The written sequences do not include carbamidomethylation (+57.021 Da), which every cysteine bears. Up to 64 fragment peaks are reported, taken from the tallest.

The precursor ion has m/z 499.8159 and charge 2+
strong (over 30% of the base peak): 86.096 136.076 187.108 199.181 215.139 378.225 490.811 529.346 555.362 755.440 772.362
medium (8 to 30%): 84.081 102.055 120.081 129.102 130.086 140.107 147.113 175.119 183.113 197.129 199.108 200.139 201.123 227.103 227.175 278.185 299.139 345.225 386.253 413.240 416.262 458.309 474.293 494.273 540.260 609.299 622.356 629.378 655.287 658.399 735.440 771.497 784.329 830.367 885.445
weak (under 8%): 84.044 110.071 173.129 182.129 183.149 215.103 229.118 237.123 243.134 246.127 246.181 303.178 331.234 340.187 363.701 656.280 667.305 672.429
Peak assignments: 84.044 imm(Q-17) | 84.081 imm(K-17) | 86.096 imm(L/I) | 129.102 y1-18 | 130.086 y1-17 | 147.113 y1 | 200.139 a2 | 246.181 y2 | 386.253 y6^2 | 413.240 int. LK[Propionyl]D | 474.293 y4 | 490.811 precursor-18^2 | 622.356 b5-18 | 735.440 b6-18 | 771.497 y6
Rank 1: QVLK[Propionyl]DLVK
How sure: 65%
Close rivals: anything else [35%]

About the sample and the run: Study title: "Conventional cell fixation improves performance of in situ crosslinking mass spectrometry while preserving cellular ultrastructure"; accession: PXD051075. The study covers Escherichia coli and Homo sapiens. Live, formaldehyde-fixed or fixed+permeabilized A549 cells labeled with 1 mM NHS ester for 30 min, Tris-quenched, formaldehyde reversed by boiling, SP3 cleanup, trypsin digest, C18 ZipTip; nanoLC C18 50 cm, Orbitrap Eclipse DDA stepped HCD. Conditions of this sample: strain: A549; material: cells; treatment: 4% formaldehyde fixation; dose: 1 mM labeling reagent; time: 30 min labeling; medium: Ham's F-12K with 10% FBS. The digest was prepared with trypsin. The instrument in this experiment was Orbitrap Eclipse; ions were fragmented by HCD.